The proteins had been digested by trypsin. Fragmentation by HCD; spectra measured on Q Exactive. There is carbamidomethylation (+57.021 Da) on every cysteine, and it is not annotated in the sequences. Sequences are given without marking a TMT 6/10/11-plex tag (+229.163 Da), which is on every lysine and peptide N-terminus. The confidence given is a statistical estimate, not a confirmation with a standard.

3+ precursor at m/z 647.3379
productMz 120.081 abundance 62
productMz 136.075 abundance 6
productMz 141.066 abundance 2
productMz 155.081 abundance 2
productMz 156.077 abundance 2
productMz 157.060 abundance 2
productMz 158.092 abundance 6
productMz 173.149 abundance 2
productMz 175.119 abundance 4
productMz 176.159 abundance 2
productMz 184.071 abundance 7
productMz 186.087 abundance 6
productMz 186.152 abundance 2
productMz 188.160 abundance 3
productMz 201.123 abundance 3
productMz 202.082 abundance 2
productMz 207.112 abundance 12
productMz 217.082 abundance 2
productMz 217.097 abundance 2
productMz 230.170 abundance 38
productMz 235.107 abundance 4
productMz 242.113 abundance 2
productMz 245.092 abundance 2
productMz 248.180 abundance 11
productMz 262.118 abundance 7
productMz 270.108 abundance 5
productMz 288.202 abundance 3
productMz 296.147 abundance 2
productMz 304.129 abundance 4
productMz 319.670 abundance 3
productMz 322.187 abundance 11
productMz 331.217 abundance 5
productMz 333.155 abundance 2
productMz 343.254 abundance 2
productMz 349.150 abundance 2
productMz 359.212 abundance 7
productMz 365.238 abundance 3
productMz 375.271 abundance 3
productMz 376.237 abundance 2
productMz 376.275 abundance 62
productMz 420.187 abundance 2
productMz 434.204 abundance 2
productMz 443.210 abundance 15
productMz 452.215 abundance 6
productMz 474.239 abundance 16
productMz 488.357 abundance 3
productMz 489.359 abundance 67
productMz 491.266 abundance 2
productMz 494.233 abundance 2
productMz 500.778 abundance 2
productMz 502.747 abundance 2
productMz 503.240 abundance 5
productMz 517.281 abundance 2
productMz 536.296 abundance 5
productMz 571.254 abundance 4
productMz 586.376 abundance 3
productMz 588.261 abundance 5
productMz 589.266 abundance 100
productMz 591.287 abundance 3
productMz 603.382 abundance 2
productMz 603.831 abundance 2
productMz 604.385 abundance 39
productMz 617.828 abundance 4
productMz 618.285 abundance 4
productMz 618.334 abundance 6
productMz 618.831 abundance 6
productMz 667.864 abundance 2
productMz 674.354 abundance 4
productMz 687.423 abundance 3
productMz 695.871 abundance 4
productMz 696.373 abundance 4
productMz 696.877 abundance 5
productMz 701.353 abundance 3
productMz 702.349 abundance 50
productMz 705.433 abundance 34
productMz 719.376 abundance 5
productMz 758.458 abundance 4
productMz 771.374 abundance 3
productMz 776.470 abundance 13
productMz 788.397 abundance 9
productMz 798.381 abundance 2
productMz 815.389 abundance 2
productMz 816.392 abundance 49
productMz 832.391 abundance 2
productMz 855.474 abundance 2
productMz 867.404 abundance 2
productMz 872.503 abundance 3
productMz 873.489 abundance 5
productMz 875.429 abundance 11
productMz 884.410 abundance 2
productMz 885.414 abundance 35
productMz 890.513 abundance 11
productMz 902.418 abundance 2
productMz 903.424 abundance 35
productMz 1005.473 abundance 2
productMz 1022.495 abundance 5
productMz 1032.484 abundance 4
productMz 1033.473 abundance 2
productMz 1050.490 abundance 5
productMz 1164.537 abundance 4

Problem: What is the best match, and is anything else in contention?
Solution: EDDLNSFNATDLK
Match confidence: 0.99

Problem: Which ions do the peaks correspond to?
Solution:
589.266 b_3+
489.359 y_2+
376.275 y_1+
120.081 imm. F
702.349 b_4+
816.392 b_5+
604.385 y_3+
230.170 tag ion
903.424 b_6+
885.414 b_6-H2O+
705.433 y_4+
474.239 b_2+
776.470 y_5+
207.112 internal-SF-CO
875.429 a_6+
890.513 y_6+
788.397 a_5+
359.212 b_1+
184.071 internal-NS-H2O
262.118 internal-FN
186.087 internal-NA
158.092 internal-NA-CO
1022.495 a_7+
1050.490 b_7+
331.217 a_1+
873.489 y_6-NH3+
1032.484 b_7-H2O+
758.458 y_5-H2O+
235.107 internal-SF
674.354 a_4+
1164.537 b_8+
571.254 b_3-H2O+
586.376 y_3-H2O+
872.503 y_6-H2O+
687.423 y_4-H2O+
202.082 internal-NS
217.097 internal-SF-H2O
1033.473 b_7-NH3+
217.082 internal-TD
333.155 internal-FNA
667.864 y_10-NH3++
349.150 internal-NSF
798.381 b_5-H2O+
420.187 internal-SFNA
434.204 internal-FNAT

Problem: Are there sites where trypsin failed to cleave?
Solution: There are none.

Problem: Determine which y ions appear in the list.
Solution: y1, y2, y3, y4, y5 and y6.

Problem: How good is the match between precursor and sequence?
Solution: The theoretical m/z is 647.3386, which gives an error of -1.1 ppm.